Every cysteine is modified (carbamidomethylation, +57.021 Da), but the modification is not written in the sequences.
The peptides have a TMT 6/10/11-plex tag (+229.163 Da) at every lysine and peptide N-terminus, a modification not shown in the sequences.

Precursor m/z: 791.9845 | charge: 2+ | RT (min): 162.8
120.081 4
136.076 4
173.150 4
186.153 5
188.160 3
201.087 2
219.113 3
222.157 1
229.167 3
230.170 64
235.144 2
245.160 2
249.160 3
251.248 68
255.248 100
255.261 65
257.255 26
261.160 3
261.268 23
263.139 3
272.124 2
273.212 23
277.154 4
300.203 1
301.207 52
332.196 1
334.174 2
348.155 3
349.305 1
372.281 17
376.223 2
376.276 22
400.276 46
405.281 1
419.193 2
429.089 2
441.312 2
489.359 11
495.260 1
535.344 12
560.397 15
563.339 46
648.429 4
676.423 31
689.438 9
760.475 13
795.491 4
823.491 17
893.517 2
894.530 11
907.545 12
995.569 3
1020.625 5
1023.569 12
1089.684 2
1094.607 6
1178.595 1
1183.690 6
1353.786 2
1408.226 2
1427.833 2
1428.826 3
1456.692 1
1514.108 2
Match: AVYLFAEALK (99%)
Modified residues: only the fixed ones
Share of listed intensity explained: 59%
Backbone bonds with an ion: 9 of 9
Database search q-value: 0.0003
Protein's organism: Cyprinodon variegatus
Ion assignments:
376.28,y1
489.36,y2
560.40,y3
689.44,y4
760.48,y5
907.55,y6
1020.63,y7
1183.69,y8
301.21,b1
400.28,b2
563.34,b3
676.42,b4
823.49,b5
894.53,b6
1023.57,b7
1094.61,b8
273.21,a1
372.28,a2
535.34,a3
648.43,a4
795.49,a5
995.57,a7
201.09,internal AE
219.11,internal FA
235.14,internal VY-CO
249.16,internal YL-CO
261.16,internal LF
263.14,internal VY
272.12,internal AEA
277.15,internal YL
332.20,internal LFA
348.16,internal FAE
376.22,internal VYL
419.19,internal FAEA
495.26,internal YLFA
120.08,imm. F
136.08,imm. Y
230.17,tag ion

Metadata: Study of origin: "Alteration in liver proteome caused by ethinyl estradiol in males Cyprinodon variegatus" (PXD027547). The analysed material came from Cyprinodon variegatus. Sample conditions: run type: fraction series; material: liver; sex: male; TMT mix: 5 ethinyl estradiol 100 ng/L pools and 5 solvent control (DMSO) pools; time: 7 days exposure. The peptides come from proteins digested with trypsin. Acquisition instrument: LTQ Orbitrap Elite.